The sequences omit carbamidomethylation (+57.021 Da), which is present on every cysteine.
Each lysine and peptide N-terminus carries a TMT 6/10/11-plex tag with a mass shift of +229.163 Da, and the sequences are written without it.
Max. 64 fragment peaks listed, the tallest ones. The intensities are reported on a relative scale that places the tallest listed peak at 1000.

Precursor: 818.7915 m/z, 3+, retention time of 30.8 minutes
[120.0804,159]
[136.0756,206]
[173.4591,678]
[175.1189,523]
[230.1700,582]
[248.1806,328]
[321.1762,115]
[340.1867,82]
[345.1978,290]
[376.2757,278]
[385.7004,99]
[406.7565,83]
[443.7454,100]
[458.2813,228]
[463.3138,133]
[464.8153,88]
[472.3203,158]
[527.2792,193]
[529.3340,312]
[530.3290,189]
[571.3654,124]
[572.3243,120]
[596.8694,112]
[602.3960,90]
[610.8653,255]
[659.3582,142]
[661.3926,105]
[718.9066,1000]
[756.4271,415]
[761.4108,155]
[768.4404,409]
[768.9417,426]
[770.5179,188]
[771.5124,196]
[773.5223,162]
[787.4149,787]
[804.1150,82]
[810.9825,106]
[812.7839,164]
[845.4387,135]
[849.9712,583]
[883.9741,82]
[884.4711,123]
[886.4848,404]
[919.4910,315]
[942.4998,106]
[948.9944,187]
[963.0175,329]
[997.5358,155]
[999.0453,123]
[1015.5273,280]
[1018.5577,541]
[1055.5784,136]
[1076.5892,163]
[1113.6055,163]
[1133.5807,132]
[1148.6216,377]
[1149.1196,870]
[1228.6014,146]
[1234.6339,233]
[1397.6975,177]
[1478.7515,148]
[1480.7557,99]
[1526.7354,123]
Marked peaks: Imm-Y (136.0756); y1 (175.1189); intact tag (230.1700); int PEI (340.1867); b1 (345.1978); b2 (458.2813); b4^2+ (464.8153); b5^2+ (529.3340); y4 (530.3290); b3 (571.3654); b6^2+ (610.8653); b7^2+ (661.3926); b8^2+ (718.9066); y6 (756.4271); b9^2+ (768.4404); b9^2+ isotope (768.9417); parent-18^3+ (812.7839); b10^2+ (849.9712); y7 (919.4910); y13^2+ (942.4998); b12^2+ (963.0175); y14^2+ (999.0453); y8 (1018.5577); y15^2+ (1055.5784); y9 (1133.5807); y10 (1234.6339); y11 (1397.6975); y12 (1526.7354)
Possible sequences:
1. DIIKEYTDVYPEIIER	99%
Elemental formula: C107[13C]8H182N22[15N]2O34
Mass error: +2.7 ppm
Intensity explained: 51%
Cleavages seen: 12 of 15
From protein: Melanoma-associated antigen D2 (MAGED2, Q9UNF1)
Residues: 308-323
Protein's organism: Homo sapiens
Measured neutral mass: 2453.353 Da

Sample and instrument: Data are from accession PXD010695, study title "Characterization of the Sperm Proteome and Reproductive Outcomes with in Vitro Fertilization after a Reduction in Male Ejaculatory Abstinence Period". Organism: Homo sapiens. Recorded for this sample: material: sperm from semen; clinical group: normal. Digest: trypsin. Run on Orbitrap Fusion, fragmented with HCD.